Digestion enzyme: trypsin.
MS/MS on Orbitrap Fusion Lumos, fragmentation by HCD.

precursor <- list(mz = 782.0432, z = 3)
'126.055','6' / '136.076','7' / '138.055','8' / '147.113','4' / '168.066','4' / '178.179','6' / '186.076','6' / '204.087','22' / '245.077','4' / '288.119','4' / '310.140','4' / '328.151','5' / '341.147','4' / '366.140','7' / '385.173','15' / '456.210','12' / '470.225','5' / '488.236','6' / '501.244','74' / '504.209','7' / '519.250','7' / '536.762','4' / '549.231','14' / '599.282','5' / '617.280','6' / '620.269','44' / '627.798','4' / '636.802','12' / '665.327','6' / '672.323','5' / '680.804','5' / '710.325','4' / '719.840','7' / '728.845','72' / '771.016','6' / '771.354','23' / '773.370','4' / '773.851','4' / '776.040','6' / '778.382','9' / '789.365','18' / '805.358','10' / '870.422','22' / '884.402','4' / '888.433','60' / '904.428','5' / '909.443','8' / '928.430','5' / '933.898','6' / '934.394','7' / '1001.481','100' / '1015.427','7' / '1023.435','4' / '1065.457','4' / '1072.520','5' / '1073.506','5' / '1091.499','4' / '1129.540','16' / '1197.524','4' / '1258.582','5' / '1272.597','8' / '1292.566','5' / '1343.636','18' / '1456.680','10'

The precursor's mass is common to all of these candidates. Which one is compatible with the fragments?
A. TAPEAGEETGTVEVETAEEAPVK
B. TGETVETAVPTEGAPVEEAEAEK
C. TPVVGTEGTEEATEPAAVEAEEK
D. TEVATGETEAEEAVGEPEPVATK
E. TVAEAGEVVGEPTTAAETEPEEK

(B)
Looking at matched b and y ions, we get 3 for A, 19 for B, 5 for C, 3 for D and 1 for E.

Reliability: secure
Assigned peaks: 147.113 = y_1, 288.119 = b_3, 310.140 = int(PTE-H2O), 328.151 = int(PTE), 385.173 = int(PTEG), 456.210 = int(PTEGA), 470.225 = b_5-H2O, 488.236 = b_5, 501.244 = y_9++, 536.762 = y_10++, 617.280 = b_6, 719.840 = y_14-H2O++, 728.845 = y_14++, 771.354 = b_8-H2O, 776.040 = p-H2O+++, 778.382 = y_15++, 789.365 = b_8, 805.358 = y_7, 870.422 = b_9-H2O, 888.433 = b_9, 904.428 = y_8, 1001.481 = y_9, 1072.520 = y_10, 1129.540 = y_11, 1258.582 = y_12, 1272.597 = b_13, 1343.636 = b_14, 1456.680 = y_14